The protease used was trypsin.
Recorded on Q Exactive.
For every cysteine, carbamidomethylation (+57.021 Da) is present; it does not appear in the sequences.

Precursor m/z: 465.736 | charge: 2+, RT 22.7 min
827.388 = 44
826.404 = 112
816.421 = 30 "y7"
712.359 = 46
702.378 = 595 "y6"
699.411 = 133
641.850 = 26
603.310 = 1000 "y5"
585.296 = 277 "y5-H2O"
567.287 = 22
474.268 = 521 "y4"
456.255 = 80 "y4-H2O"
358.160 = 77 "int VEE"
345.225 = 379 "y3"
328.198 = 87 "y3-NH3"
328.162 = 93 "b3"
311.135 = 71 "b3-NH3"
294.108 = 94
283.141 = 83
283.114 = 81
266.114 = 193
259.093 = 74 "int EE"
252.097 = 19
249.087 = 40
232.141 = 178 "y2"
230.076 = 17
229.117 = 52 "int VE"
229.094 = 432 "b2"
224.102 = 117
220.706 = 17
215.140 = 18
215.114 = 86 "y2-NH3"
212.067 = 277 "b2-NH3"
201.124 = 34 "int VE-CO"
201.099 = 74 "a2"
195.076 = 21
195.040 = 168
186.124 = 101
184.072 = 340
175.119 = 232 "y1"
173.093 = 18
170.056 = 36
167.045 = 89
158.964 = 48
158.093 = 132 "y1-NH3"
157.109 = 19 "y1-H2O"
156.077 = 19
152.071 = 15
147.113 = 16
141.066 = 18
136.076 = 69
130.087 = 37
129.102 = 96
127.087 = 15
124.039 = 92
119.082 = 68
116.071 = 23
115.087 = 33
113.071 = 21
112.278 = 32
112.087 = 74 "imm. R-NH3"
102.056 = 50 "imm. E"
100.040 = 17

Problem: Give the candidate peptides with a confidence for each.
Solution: NNVEELGR (confidence 99%)

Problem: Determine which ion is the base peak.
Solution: m/z 603.310 is assigned as y5, that is, the last 5 residues (EELGR), charge 1+.